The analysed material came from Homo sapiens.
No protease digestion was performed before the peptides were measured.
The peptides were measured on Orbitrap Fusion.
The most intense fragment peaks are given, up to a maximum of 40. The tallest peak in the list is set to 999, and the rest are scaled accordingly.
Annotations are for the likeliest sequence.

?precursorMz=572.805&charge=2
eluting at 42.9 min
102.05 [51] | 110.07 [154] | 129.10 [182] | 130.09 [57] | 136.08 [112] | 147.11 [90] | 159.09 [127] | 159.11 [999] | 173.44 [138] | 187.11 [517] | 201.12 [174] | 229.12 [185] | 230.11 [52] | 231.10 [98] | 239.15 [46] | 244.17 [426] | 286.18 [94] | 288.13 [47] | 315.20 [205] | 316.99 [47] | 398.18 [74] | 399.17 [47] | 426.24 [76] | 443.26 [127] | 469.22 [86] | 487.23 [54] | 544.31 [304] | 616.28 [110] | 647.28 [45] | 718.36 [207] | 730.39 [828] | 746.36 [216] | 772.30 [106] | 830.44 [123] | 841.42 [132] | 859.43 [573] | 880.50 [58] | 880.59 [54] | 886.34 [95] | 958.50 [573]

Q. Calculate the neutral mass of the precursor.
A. (m/z − 1.00728) × 2 = 1143.595 Da.

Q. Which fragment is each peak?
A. 102.05 is immonium E, 129.10 is y1-H2O, 130.09 is y1-NH3, 147.11 is y1, 159.09 is immonium W, 159.11 is a2, 187.11 is b2, 201.12 is int(VE-CO), 229.12 is int(VE), 230.11 is int(TQ), 244.17 is y2, 286.18 is b3, 288.13 is int(WT), 315.20 is y3, 426.24 is y4-NH3, 443.26 is y4, 487.23 is int(WTQA), 544.31 is y5, 730.39 is y6, 841.42 is y7-H2O, 859.43 is y7, 958.50 is y8

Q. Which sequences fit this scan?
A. SVVEWTQAPK (99%)

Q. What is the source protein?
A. TBC1 domain family member 15 (TBC1D15, Q8TC07), residues 72 to 81.

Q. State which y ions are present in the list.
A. y1, y2, y3, y4, y5, y6, y7 and y8.

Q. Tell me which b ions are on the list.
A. b2 and b3.